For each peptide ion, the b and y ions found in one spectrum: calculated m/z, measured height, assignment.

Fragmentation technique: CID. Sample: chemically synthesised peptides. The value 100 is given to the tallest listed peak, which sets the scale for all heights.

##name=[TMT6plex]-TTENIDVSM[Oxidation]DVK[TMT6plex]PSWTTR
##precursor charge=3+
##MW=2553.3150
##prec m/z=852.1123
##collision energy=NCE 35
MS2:
[747.3784 57] y(6)
[788.4351 14] b(5)
[826.4374 43] y(12)(2+)
[903.4621 100] b(6)
[904.4792 71] b(12)(2+)
[1002.5305 14] b(7)
[1190.6090 14] b(17)(2+)
[1351.6249 29] b(10)

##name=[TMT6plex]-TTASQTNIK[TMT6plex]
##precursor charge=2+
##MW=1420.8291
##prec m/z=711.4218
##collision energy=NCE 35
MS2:
[331.2179 34] b(1)
[352.7289 1] y(4)(2+)
[376.2757 100] y(1)
[432.2656 35] b(2)
[460.2741 3] y(6)(2+)
[489.3598 41] y(2)
[495.7927 3] y(7)(2+)
[503.3027 41] b(3)
[546.3165 7] y(8)(2+)
[590.3347 35] b(4)
[603.4027 38] y(3)
[704.4504 55] y(4)
[718.3933 22] b(5)
[819.4410 24] b(6)
[832.5090 24] y(5)
[919.5410 71] y(6)
[933.4839 52] b(7)
[990.5781 41] y(7)
[1046.5680 67] b(8)
[1091.6259 61] y(8)

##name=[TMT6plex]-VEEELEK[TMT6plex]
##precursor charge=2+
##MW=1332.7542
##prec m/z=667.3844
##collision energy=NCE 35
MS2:
[329.2386 33] b(1)
[376.2757 100] y(1)
[438.7474 2] y(5)(2+)
[458.2812 69] b(2)
[505.3183 55] y(2)
[587.3238 70] b(3)
[618.4024 70] y(3)
[716.3664 63] b(4)
[747.4450 64] y(4)
[829.4504 41] b(5)
[876.4876 67] y(5)
[958.4930 83] b(6)
[1005.5302 90] y(6)

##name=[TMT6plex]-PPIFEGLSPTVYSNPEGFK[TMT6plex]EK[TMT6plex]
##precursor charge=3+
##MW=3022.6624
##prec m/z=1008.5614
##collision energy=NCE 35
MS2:
[376.2757 20] y(1)
[424.2757 1] b(2)
[431.7917 5] y(3)(2+)
[505.3183 15] y(2)
[533.8367 53] y(5)(2+)
[537.3598 16] b(3)
[598.3580 3] y(6)(2+)
[646.8843 96] y(7)(2+)
[684.4282 16] b(4)
[703.9058 22] y(8)(2+)
[747.4219 21] y(9)(2+)
[813.4708 38] b(5)
[828.9535 33] y(10)(2+)
[862.5762 21] y(3)
[870.4922 29] b(6)
[878.4877 16] y(11)(2+)
[929.0115 2] y(12)(2+)
[977.5380 71] y(13)(2+)
[983.5764 58] b(7)
[1021.0540 19] y(14)(2+)
[1066.6661 46] y(5)
[1070.6084 100] b(8)
[1077.5959 4] y(15)(2+)
[1106.1067 20] y(16)(2+)
[1170.6281 19] y(17)(2+)
[1195.7087 15] y(6)
[1244.1622 15] y(18)(2+)
[1260.1830 8] b(19)(2+)
[1268.7089 16] b(10)
[1292.7615 96] y(7)
[1300.7042 5] y(19)(2+)
[1324.7042 46] b(20)(2+)
[1349.2306 34] y(20)(2+)
[1367.7772 26] b(11)
[1406.8044 18] y(8)
[1493.8364 26] y(9)
[1530.8406 10] b(12)
[1617.8726 6] b(13)
[1656.8998 21] y(10)
[1731.9155 24] b(14)
[1755.9681 2] y(11)
[1954.0686 7] y(13)
[1958.0109 8] b(16)

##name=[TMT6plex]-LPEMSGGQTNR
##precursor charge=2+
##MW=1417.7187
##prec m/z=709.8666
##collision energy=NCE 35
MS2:
[343.2543 40] b(1)
[538.7431 3] y(10)(2+)
[569.3496 12] b(3)
[575.2896 2] y(5)
[632.3110 4] y(6)
[700.3901 5] b(4)
[719.3431 5] y(7)
[787.4221 4] b(5)
[844.4436 2] b(6)
[850.3836 16] y(8)
[901.4651 2] b(7)
[979.4261 2] y(9)
[1029.5237 5] b(8)
[1076.4789 100] y(10)
[1130.5713 2] b(9)
[1244.6143 4] b(10)

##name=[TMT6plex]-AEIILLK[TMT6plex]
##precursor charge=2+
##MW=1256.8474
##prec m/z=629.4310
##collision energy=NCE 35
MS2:
[301.2073 27] b(1)
[376.2757 77] y(1)
[430.2499 100] b(2)
[489.3598 83] y(2)
[543.3340 83] b(3)
[602.4438 96] y(3)
[656.4180 68] b(4)
[715.5280 83] y(4)
[769.5021 83] b(5)
[828.6120 66] y(5)
[882.5862 48] b(6)
[957.6546 33] y(6)

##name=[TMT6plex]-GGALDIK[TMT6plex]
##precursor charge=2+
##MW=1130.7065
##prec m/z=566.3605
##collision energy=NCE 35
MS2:
[287.1917 2] b(1)
[344.2131 3] b(2)
[376.2757 14] y(1)
[415.2502 8] b(3)
[489.3598 96] y(2)
[528.3343 8] b(4)
[604.3867 9] y(3)
[643.3613 100] b(5)
[717.4708 6] y(4)
[756.4453 6] b(6)
[788.5079 2] y(5)
[845.5294 4] y(6)

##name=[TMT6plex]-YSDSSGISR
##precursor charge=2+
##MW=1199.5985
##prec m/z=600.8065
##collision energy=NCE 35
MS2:
[175.1190 5] y(1)
[262.1510 2] y(2)
[375.2350 1] y(3)
[393.2336 15] b(1)
[404.6934 4] y(8)(2+)
[432.2565 5] y(4)
[480.2656 13] b(2)
[519.2885 5] y(5)
[595.2925 100] b(3)
[606.3206 70] y(6)
[682.3245 5] b(4)
[721.3475 5] y(7)
[769.3566 6] b(5)
[808.3795 25] y(8)
[826.3781 22] b(6)
[939.4621 25] b(7)
[1026.4941 20] b(8)